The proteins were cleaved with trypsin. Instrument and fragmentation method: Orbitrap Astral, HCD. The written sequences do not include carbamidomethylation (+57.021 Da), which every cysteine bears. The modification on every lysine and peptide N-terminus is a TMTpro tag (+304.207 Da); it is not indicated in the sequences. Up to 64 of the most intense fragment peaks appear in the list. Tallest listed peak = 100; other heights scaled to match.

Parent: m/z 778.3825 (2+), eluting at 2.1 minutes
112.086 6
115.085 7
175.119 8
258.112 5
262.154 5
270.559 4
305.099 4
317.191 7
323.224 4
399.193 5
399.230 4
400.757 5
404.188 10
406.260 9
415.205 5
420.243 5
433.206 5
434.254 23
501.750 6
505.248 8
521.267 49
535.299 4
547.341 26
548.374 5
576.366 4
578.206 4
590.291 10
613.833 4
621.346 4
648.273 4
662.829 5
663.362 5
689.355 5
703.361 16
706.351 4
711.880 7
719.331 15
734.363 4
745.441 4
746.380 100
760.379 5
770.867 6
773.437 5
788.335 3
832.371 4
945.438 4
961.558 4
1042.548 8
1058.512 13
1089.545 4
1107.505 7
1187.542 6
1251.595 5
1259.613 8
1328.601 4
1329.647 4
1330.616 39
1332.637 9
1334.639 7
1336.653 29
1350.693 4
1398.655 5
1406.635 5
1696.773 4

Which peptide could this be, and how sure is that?
ELPEM(ox)DATSSR 0.99

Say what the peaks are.
imm(R-NH3)	112.09
y1	175.12
y2	262.15
a1	406.26
y4-NH3	433.21
b1	434.25
y5	521.27
b2	547.34
y7-CH4SO	719.33
a4	745.44
prec-CH4SO++	746.38
b4	773.44
y10-CH4SO	1058.51